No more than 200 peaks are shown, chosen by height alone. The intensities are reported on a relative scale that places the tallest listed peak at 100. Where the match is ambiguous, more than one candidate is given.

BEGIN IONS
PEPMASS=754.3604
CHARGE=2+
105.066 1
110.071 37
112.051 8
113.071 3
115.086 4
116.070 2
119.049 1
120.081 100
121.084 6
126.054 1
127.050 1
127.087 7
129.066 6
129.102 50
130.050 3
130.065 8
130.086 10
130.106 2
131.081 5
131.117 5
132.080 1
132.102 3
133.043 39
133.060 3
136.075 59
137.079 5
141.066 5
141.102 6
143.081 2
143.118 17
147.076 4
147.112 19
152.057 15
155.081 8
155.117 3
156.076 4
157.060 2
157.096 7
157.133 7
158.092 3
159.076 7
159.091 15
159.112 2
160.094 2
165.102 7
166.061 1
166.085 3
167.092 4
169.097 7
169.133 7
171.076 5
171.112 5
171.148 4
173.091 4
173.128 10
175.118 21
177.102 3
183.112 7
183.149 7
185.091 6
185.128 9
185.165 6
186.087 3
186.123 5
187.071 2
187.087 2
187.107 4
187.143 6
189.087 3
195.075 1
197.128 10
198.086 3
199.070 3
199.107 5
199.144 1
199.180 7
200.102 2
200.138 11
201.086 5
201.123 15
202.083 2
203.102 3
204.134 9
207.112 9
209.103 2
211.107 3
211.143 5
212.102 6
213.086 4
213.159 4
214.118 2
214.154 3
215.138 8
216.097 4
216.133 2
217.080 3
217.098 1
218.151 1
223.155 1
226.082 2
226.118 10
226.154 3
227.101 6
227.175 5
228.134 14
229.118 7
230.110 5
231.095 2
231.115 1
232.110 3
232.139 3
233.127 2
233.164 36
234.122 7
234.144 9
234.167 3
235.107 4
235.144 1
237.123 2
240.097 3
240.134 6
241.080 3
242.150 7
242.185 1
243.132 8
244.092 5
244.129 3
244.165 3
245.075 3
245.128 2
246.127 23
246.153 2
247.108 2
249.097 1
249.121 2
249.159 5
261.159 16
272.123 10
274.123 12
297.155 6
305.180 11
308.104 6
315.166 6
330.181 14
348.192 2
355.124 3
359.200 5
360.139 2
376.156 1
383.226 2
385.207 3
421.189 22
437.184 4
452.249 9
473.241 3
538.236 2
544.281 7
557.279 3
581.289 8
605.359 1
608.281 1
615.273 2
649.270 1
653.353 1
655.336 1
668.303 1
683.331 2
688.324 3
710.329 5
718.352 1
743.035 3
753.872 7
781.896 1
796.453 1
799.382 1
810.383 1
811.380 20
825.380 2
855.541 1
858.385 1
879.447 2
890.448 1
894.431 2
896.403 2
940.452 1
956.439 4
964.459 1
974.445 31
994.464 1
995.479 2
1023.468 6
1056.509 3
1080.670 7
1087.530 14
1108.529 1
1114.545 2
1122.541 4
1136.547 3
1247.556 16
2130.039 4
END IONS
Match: LFC[Carbamidomethyl]LYTEEFASK (high, 99%)
Molecular formula: C70H102N14O21S
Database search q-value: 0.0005
From protein: Putative pre-mRNA-splicing factor ATP-dependent RNA helicase DHX32 (Dhx32, Q8BZS9)
Position in protein: 401-412
Species: Mus musculus
Order not shown by the fragments: L1-F2
Labelled peaks: {"120.08": "immonium F", "121.08": "immonium F 13C", "129.10": "y1-18", "130.09": "y1-17", "133.04": "immonium C(cam)", "136.08": "immonium Y", "137.08": "immonium Y 13C", "147.11": "y1", "216.13": "y2-18", "233.16": "a2", "234.14": "y2", "234.17": "a2 13C", "261.16": "b2", "305.18": "y3", "360.14": "int TEE", "421.19": "b3", "437.18": "int C[Carbamidomethyl]LY", "452.25": "y4", "581.29": "y5", "615.27": "y10-18(2+)", "710.33": "y6", "811.38": "y7", "956.44": "y8-18", "974.45": "y8", "1087.53": "y9", "1247.56": "y10"}

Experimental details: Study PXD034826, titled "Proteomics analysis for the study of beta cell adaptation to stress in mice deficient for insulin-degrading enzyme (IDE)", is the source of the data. The sample material stems from Mus musculus. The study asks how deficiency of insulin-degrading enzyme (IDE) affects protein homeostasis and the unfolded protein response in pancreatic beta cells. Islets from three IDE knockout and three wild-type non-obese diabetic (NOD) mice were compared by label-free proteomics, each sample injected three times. Digestion protease: trypsin. Instrument = timsTOF. Processing: isotope clusters collapsed and converted to charge 1; other peaks left as measured.